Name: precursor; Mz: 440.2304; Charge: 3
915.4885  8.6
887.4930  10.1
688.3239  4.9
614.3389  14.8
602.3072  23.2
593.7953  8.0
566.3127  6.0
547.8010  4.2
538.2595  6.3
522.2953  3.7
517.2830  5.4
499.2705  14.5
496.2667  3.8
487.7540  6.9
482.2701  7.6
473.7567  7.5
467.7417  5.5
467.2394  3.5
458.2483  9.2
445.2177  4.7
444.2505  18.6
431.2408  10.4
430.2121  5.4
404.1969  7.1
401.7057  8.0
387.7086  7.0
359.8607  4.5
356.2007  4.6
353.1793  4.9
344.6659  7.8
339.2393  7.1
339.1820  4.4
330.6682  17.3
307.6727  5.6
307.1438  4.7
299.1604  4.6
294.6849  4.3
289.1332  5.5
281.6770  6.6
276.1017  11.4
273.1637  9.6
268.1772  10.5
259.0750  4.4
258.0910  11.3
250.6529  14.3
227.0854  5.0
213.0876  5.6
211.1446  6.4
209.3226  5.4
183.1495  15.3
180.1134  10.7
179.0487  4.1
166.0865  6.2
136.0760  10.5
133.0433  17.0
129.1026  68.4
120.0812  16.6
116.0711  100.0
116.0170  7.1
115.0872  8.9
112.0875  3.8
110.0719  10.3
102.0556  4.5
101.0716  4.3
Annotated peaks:
mz,ion
112.09,Imm-R-NH3
116.07,y1
133.04,Imm-C(cam)
136.08,Imm-Y
183.15,internal PI-CO
211.14,internal PI
258.09,y2-H2O
268.18,b2-NH3
273.16,b4^2
276.10,y2
289.13,internal KC[+57.0215]
299.16,y5-NH3^2
307.67,y5^2
339.24,internal PIK
344.67,b5-NH3^2
353.18,b5^2
401.71,b6^2
404.20,y3
431.24,b3-NH3
458.25,b7^2
499.27,y4-H2O
517.28,y4
522.30,b8^2
593.80,b9-NH3^2
602.31,b9^2
614.34,y5
688.32,b5-NH3
887.49,a7
915.49,b7
Match: KRYPC[+57.0215]PIKC[+57.0215]P, confident
PTMs: carbamidomethylation on C5 and carbamidomethylation on C9
Molecular formula: C58H95N17O14S2
Monoisotopic mass: 1317.6686 Da
Share of listed intensity explained: 54%
Neutral mass: 1317.669 Da

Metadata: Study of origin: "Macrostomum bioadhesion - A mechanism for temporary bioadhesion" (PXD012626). The sample was sourced from Macrostomum lignano. Experimental condition: strain: DV1; material: tail tissue; extract: deglycosylated. The proteins were cleaved with Lys-N. The mass spectrometer used was Q Exactive, with HCD as the fragmentation method.